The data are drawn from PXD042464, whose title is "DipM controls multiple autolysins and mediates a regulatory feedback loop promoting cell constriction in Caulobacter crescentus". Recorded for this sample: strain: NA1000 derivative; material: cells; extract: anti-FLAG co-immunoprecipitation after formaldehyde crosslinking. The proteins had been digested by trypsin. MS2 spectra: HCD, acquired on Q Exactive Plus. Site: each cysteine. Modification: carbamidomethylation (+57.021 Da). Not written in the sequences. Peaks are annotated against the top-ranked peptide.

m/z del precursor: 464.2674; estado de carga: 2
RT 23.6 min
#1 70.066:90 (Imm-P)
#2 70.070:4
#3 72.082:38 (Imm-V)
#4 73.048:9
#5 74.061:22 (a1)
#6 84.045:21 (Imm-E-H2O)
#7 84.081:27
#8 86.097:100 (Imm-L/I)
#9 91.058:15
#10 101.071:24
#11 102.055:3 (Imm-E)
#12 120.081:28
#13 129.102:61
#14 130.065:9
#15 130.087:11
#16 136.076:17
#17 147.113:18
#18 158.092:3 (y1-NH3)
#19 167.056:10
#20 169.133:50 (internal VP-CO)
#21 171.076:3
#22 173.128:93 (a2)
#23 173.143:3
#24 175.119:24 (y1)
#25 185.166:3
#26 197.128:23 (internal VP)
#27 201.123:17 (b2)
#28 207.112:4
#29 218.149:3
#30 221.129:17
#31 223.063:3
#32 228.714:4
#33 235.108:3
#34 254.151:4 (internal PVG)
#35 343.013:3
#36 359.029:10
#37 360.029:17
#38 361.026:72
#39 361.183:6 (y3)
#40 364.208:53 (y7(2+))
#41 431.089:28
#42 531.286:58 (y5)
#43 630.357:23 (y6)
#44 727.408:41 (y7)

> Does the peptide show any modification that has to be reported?
No, there is none to report.

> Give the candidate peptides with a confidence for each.
TVPVGLGER (secure)

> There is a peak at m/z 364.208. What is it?
You are looking at y7(2+) at m/z 364.208, which corresponds to the last 7 residues (PVGLGER), charge 2+.

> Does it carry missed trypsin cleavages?
Count: 0.

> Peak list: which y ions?
y1, y3, y5, y6 and y7.